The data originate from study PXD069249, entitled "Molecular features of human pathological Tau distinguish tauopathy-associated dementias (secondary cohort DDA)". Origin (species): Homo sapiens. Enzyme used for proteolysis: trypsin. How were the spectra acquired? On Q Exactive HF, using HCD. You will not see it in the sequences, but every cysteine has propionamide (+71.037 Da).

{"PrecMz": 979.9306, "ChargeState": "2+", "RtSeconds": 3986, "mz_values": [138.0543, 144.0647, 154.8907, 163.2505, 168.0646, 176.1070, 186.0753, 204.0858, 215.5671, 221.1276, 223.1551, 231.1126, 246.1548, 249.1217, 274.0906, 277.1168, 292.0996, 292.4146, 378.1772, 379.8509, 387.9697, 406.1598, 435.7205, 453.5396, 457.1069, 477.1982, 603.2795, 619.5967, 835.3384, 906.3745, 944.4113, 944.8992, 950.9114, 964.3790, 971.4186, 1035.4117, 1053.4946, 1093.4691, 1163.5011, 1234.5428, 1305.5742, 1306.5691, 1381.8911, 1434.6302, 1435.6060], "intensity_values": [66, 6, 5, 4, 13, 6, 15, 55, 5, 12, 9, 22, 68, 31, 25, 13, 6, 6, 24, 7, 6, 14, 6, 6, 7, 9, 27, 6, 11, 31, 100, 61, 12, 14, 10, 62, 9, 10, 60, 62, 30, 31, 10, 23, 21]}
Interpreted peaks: 246.1548 = y2, 603.2795 = y5, 906.3745 = y7, 1035.4117 = y8, 1163.5011 = y9, 1234.5428 = y10, 1305.5742 = y11, 1434.6302 = y12, 249.1217 = b2, 1053.4946 = b9, 231.1126 = b2-H2O, 378.1772 = b3-H2O, 221.1276 = a2, 971.4186 = parent-NH3++, 277.1168 = internal FE, 406.1598 = internal FEE, 477.1982 = internal FEEA, 1306.5691 = y11 iso1
Candidate: FTFEEAAKECENQDAR, probability 0.99
PTMs: only the fixed ones
Elemental formula: C82H123N23O31S
Calculated monoisotopic mass: 1957.8476 Da
Mass error: -0.5 ppm
Explained intensity: 52%
Backbone bonds with an ion: 9 of 15
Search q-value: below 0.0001
Protein match: Versican core protein (VCAN, P13611)
Position in protein: 261-276
Taxon: Homo sapiens
Order not shown by the fragments: F1-T2, F3-E4, C10-E11, N12-D14, A15-R16